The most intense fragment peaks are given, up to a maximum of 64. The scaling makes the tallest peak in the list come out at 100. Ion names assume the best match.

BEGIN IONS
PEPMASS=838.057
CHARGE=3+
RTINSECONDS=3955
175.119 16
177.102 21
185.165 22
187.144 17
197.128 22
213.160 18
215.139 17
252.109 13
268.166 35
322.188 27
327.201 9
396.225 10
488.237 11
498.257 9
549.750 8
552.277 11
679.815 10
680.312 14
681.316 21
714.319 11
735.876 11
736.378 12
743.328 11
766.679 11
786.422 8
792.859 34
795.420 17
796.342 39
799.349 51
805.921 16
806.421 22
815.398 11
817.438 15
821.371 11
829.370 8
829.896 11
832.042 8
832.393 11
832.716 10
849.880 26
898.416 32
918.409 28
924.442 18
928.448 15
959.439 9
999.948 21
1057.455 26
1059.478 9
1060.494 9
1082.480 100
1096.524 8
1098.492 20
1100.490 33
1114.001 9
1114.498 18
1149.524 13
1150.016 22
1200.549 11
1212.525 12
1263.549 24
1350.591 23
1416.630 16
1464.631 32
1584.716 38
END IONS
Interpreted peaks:
m/z 175.119: y1
m/z 322.188: y2
m/z 552.277: y4
m/z 681.316: y5
m/z 796.342: y6
m/z 924.442: y7
m/z 1098.492: y8
m/z 549.750: y8++
m/z 1212.525: y9
m/z 680.312: y10++
m/z 1416.630: y11
m/z 1584.716: y13
m/z 792.859: y13++
m/z 849.880: y14++
m/z 918.409: y15++
m/z 999.948: y16++
m/z 1057.455: y17++
m/z 1114.001: y18++
m/z 1149.524: y19++
m/z 766.679: y19+++
m/z 215.139: b2
m/z 928.448: b8
m/z 1096.524: b10
m/z 197.128: b2-H2O
m/z 268.166: b3-H2O
m/z 187.144: a2
m/z 832.042: precursor-H2O+++
m/z 832.393: precursor-NH3+++
m/z 252.109: int. HN
m/z 1114.498: y18++ 13C
Plausible peptides:
1. LTALDYHNPAGFNC(pam)KDETEFR: fairly confident
PTMs: propionamide on C14
Formula: C110H162N30O36S
Monoisotopic mass: 2511.1489 Da
Cleavages seen: 17 of 20
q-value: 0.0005
From protein: RNA transcription, translation and transport factor protein (RTRAF, Q9Y224)
Organism: Homo sapiens
Measured neutral mass: 2511.149 Da
Residues whose order the peaks leave open: L1-T2, P9-A10, T18-E19

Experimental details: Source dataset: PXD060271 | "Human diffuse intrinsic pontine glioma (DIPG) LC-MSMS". Sample origin: Homo sapiens. Sample details: material: cells; extract: anti-Flag immunoprecipitation. Proteins were proteolysed with trypsin. Setup: Q Exactive HF, HCD.